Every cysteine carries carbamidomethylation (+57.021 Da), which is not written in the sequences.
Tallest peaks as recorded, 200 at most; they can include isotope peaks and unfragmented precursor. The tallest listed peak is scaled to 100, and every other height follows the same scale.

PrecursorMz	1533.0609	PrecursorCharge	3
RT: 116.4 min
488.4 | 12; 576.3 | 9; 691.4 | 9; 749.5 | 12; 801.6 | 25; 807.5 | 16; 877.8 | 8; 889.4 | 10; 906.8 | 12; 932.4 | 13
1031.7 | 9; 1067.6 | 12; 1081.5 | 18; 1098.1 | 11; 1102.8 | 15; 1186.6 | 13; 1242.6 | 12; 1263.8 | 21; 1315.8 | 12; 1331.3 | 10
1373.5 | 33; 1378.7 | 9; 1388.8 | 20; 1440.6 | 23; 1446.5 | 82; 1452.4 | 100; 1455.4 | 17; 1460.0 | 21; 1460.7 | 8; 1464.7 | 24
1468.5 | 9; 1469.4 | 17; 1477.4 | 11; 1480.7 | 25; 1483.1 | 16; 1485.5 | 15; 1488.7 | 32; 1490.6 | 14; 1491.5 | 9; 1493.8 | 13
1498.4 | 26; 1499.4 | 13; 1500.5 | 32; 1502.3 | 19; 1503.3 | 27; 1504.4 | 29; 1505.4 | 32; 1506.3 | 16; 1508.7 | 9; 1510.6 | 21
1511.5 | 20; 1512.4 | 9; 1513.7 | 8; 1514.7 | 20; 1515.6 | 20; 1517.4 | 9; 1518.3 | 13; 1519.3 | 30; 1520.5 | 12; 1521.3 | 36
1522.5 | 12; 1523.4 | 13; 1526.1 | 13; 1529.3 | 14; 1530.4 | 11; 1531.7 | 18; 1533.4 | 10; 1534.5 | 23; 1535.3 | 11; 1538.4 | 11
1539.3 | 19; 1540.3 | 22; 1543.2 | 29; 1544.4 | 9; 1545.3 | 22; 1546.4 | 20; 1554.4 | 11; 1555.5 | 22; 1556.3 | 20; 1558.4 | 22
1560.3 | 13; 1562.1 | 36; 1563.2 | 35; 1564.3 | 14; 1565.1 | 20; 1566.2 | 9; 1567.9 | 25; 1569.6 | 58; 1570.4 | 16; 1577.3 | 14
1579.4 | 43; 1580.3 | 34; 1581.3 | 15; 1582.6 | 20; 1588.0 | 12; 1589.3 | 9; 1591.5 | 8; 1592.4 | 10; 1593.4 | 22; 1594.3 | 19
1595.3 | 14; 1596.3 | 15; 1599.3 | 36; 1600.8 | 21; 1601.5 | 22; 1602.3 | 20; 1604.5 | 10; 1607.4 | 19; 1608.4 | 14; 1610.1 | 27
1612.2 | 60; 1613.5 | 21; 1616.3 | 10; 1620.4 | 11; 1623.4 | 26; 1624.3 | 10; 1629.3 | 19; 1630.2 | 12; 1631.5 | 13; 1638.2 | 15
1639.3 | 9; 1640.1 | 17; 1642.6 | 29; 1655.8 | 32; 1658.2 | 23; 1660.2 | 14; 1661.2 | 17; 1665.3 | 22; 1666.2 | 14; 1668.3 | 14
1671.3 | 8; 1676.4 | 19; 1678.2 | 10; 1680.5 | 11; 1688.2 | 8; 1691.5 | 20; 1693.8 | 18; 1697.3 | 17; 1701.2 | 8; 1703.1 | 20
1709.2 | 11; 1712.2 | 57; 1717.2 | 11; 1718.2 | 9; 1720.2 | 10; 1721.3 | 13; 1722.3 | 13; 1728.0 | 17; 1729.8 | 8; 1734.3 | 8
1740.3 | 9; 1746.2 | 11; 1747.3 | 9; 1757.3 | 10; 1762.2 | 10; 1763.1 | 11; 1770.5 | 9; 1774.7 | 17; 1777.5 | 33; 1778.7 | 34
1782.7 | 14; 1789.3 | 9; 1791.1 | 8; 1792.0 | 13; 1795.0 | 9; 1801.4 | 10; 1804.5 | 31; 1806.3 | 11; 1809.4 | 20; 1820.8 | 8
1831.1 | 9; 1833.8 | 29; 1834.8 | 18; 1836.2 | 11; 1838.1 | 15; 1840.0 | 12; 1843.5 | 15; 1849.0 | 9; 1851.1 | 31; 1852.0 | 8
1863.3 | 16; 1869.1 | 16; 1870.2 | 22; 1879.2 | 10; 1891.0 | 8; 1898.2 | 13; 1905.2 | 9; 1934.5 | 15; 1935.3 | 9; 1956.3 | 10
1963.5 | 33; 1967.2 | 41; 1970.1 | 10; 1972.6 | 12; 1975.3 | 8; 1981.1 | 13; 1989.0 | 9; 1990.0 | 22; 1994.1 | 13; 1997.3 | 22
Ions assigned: none
Putative peptide: no peptide assigned
Measured neutral mass: 4596.161 Da

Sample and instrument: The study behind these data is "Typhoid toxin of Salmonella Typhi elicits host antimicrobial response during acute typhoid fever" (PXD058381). The sample was sourced from Homo sapiens. Plasma proteomics of human participants challenged with wild-type toxigenic or toxin-negative Salmonella Typhi, compared with uninfected baseline samples. The study asks which host proteins are released in response to typhoid toxin during bacteraemia. Experimental condition: material: blood plasma, immunodepleted of 14 abundant proteins. The proteins were cleaved with trypsin. How were the spectra acquired? On LTQ Orbitrap Elite, using CID. Fragment masses are of low resolution, good to about 0.5 m/z.